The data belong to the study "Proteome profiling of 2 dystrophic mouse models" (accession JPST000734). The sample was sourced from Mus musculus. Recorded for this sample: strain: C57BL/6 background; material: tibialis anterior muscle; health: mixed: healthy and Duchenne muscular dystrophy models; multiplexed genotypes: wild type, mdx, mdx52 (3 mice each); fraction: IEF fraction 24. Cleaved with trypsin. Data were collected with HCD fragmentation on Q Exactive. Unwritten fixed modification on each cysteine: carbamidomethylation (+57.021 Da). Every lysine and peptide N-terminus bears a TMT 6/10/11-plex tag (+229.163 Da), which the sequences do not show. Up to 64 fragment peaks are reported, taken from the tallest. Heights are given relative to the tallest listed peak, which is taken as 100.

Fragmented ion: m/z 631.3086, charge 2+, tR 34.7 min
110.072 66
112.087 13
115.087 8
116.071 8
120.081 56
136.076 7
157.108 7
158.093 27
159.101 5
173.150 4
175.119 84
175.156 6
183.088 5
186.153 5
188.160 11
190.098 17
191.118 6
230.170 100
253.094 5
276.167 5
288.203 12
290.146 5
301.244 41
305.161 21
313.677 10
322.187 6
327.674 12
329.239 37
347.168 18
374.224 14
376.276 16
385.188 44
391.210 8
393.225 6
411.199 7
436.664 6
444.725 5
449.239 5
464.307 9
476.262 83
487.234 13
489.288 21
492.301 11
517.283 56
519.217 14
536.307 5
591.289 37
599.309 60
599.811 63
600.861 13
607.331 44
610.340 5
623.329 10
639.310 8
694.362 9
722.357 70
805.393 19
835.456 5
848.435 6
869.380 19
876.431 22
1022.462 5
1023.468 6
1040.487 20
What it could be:
1. VYDDM[+15.9949]AFR: 99%
Modified residues: oxidation on M5
Elemental formula: C53[13C]4H85N12[15N]O17S
Calculated monoisotopic mass: 1260.6012 Da
Precursor mass error: +1.2 ppm
Share of listed intensity explained: 63%
Source protein: Putative lipid scramblase CLPTM1 (Clptm1, Q8VBZ3)
Protein positions: 470-477
Precursor neutral mass: 1260.603 Da
Order taken from the database: none
Labelled peaks:
110.072 66 unassigned
112.087 13 imm(R-NH3)
115.087 8 unassigned
116.071 8 unassigned
120.081 56 imm(F)
136.076 7 imm(Y)
157.108 7 y1-H2O
158.093 27 y1-NH3
159.101 5 unassigned
173.150 4 unassigned
175.119 84 y1
175.156 6 unassigned
183.088 5 unassigned
186.153 5 unassigned
188.160 11 unassigned
190.098 17 unassigned
191.118 6 unassigned
230.170 100 intact tag
253.094 5 unassigned
276.167 5 unassigned
288.203 12 unassigned
290.146 5 unassigned
301.244 41 a1
305.161 21 y2-NH3
313.677 10 unassigned
322.187 6 y2
327.674 12 unassigned
329.239 37 b1
347.168 18 unassigned
374.224 14 unassigned
376.276 16 unassigned
385.188 44 unassigned
391.210 8 unassigned
393.225 6 y3
411.199 7 unassigned
436.664 6 unassigned
444.725 5 unassigned
449.239 5 unassigned
464.307 9 a2
476.262 83 y4-CH4SO
487.234 13 unassigned
489.288 21 unassigned
492.301 11 b2
517.283 56 unassigned
519.217 14 unassigned
536.307 5 unassigned
591.289 37 y5-CH4SO
599.309 60 p-CH4SO++
599.811 63 p-CH4SO++ isotope
600.861 13 unassigned
607.331 44 b3
610.340 5 unassigned
623.329 10 unassigned
639.310 8 unassigned
694.362 9 a4
722.357 70 b4
805.393 19 b5-CH4SO
835.456 5 unassigned
848.435 6 unassigned
869.380 19 y7-CH4SO
876.431 22 b6-CH4SO
1022.462 5 unassigned
1023.468 6 unassigned
1040.487 20 unassigned